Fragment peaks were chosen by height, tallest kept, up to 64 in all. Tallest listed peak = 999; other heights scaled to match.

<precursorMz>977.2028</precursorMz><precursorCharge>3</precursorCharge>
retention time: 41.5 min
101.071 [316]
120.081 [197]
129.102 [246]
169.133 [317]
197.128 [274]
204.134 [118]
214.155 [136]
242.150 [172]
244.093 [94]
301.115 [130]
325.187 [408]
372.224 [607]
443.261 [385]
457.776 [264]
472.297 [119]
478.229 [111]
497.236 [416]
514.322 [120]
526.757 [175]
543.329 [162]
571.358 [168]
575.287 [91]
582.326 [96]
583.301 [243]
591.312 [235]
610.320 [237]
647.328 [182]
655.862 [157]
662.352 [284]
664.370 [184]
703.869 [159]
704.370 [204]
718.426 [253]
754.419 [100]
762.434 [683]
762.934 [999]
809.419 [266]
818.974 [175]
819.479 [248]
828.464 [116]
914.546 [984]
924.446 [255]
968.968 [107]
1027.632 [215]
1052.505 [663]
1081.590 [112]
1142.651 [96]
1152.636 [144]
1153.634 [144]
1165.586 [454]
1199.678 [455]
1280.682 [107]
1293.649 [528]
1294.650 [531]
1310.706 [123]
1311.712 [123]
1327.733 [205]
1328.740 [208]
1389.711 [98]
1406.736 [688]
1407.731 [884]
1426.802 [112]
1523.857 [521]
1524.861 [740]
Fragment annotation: {"y2": 204.134, "y4": 372.224, "y5": 443.261, "y6": 571.358, "y7": 718.426, "y9": 914.546, "y9++": 457.776, "y10": 1027.632, "y10++": 514.322, "y11": 1142.651, "y12": 1199.678, "y13": 1327.733, "y13++": 664.370, "y14": 1426.802, "y15": 1523.857, "y15++": 762.434, "y16++": 818.974, "b4": 478.229, "b5": 591.312, "b6": 662.352, "b7": 809.419, "b8": 924.446, "b9": 1052.505, "b9++": 526.757, "b10": 1165.586, "b10++": 583.301, "b11": 1293.649, "b11++": 647.328, "b12": 1406.736, "b12++": 703.869, "y1-H2O": 129.102, "y13-NH3": 1310.706, "y13-NH3++": 655.862, "b12-NH3": 1389.711, "internal PV-CO": 169.133, "internal PV": 197.128, "internal QL-CO": 214.155, "internal QL": 242.150, "internal DQ": 244.093, "internal QGD": 301.115, "internal PVQ": 325.187, "internal PVQGD": 497.236, "internal PVFKA": 543.329, "internal PVQGDL": 610.320, "imm Q": 101.071, "imm F": 120.081, "b12++ isotope": 704.370, "y15++ isotope": 762.934, "y16++ isotope": 819.479, "b11 isotope": 1294.650, "y13-NH3 isotope": 1311.712, "y13 isotope": 1328.740, "b12 isotope": 1407.731, "y15 isotope": 1524.861}
Matches:
1. KGYELAFDQLQLPVQGDLPVFKAPAGK [99%]
PTMs: none
Molecular formula: C137H213N33O38
Theoretical neutral mass: 2928.5749 Da
Mass error: +4.0 ppm
Intensity explained: 94%
Backbone bonds with an ion: 20 of 26
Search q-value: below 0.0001
Protein match: beta-galactosidase (Amuc_0824, B2UQC2)
Species: Akkermansia muciniphila
Residues the ladder does not order: K1-E4, P19-V20, P24-A25, G26-K27

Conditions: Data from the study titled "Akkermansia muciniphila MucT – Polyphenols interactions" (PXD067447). Sample organism: Akkermansia muciniphila ATCC BAA-835. Experimental condition: strain: MucT (ATCC BAA-835); material: cells; medium: basal medium; treatment: vehicle control; time: 21 h. The sample was digested using trypsin. Instrument used: Orbitrap Exploris 480. Fragmentation used: HCD.